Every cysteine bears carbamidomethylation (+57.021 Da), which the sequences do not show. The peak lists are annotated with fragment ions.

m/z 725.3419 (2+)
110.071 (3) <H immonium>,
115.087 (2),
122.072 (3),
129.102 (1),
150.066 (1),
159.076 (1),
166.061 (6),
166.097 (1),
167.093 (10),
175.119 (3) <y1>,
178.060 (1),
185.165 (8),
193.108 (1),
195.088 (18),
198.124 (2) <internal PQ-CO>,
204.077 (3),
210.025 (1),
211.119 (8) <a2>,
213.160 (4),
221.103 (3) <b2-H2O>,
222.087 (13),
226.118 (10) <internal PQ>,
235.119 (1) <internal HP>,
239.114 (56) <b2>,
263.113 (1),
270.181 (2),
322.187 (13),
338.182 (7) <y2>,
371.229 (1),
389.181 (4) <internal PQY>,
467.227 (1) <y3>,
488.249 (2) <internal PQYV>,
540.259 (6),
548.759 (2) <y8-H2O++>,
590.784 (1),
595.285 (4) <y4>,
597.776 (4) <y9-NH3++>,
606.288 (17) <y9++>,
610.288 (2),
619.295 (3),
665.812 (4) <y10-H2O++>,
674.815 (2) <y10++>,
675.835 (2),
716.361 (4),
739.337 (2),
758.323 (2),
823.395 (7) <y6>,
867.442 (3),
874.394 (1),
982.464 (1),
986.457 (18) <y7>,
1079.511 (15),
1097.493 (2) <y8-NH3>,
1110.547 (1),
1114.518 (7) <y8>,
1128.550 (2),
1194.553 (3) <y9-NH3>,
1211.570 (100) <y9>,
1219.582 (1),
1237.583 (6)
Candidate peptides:
1. THPQYVEQEYR [99%]
Modifications: none; Elemental formula: C64H92N18O21; Calculated mass: 1448.6684 Da; Backbone bonds with an ion: 9 of 10; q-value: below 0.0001; Neutral mass: 1448.669 Da

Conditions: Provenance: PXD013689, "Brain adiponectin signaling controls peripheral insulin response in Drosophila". Origin (species): Drosophila melanogaster. The sample: material: whole larvae lysate; extract: anti-Myc immunoprecipitation. The protein sample was treated with trypsin for digestion. The spectra were recorded on Q Exactive.